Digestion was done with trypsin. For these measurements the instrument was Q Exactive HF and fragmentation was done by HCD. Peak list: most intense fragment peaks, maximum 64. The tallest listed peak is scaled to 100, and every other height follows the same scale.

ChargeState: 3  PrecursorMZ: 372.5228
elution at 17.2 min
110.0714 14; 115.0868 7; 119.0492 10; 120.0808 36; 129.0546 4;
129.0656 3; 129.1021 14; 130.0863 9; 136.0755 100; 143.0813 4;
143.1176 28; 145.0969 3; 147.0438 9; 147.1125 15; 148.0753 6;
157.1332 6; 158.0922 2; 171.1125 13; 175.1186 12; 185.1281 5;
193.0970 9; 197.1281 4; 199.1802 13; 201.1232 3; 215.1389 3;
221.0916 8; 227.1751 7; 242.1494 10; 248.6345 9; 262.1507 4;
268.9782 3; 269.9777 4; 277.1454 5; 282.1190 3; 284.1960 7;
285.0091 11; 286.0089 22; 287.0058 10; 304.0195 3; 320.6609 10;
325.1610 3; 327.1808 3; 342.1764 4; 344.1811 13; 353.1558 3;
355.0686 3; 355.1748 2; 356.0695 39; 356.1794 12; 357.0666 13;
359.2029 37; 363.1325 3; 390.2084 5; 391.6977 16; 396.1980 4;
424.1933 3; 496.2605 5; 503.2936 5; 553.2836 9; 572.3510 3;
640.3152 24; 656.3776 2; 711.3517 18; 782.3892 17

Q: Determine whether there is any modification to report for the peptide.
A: No, none.

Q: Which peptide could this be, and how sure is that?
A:
- YGLAASGHPSR	99%

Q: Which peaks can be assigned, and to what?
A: 110.0714 -> immonium H | 115.0868 -> AA-CO internal | 136.0755 -> immonium Y | 143.0813 -> AA internal | 143.1176 -> GL-CO internal | 157.1332 -> LA-CO internal | 158.0922 -> y1-NH3 | 171.1125 -> GL internal | 175.1186 -> y1 | 185.1281 -> LA internal | 193.0970 -> a2 | 221.0916 -> b2 | 242.1494 -> GLA internal | 248.6345 -> y4(2+) | 262.1507 -> y2 | 277.1454 -> y5(2+) | 282.1190 -> SGH internal | 320.6609 -> y6(2+) | 342.1764 -> y3-NH3 | 353.1558 -> ASGH internal | 356.1794 -> y7(2+) | 359.2029 -> y3 | 391.6977 -> y8(2+) | 496.2605 -> y4 | 553.2836 -> y5 | 640.3152 -> y6 | 711.3517 -> y7 | 782.3892 -> y8

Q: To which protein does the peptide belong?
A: Lecithin-cholesterol acyltransferase-like 1 (LCAT1, Q9FZI8, Arabidopsis thaliana), residues 168 to 178; the same sequence is also encoded elsewhere (other genes: 2).

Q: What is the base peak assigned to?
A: The ion at m/z 136.0755 is immonium Y, corresponding to the immonium ion of tyrosine.

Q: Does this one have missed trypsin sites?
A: There are none.